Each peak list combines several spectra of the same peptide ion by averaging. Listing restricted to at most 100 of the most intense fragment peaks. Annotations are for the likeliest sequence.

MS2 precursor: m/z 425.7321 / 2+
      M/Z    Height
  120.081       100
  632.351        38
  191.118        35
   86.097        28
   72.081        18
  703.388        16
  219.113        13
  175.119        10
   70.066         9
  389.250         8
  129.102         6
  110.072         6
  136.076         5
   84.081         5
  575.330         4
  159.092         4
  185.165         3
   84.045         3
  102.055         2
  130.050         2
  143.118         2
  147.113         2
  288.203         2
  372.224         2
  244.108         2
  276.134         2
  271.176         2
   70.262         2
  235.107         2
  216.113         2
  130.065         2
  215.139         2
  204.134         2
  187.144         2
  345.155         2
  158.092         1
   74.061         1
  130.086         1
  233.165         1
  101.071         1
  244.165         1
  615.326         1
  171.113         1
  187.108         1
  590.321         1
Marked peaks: 175.119 = y1+ +R, 288.203 = y2+ +L, 389.250 = y3+ +T, 575.330 = y4+ +W, 632.351 = y5+ +G, 703.388 = y6+ +A, 219.113 = b2+ +FA, 276.134 = b3+ +G, 158.092 = y1-NH3+, 271.176 = y2-NH3+, 372.224 = y3-NH3+, 615.326 = y5-NH3+, 191.118 = a2+, 187.144 = int TL-CO, 215.139 = int TL, 216.113 = int GW-CO, 244.108 = int GW, 345.155 = int GWT, 74.061 = immonium T, 86.097 = immonium L/I, 120.081 = immonium F, 159.092 = immonium W
What it could be:
  FAGWTLR (very strong)
Molecular formula: C41H59N11O9; Matched intensity: 78%; Backbone bonds with an ion: 6 of 6

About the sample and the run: Sample source (organism): Escherichia coli. MS2 fragmentation method: HCD.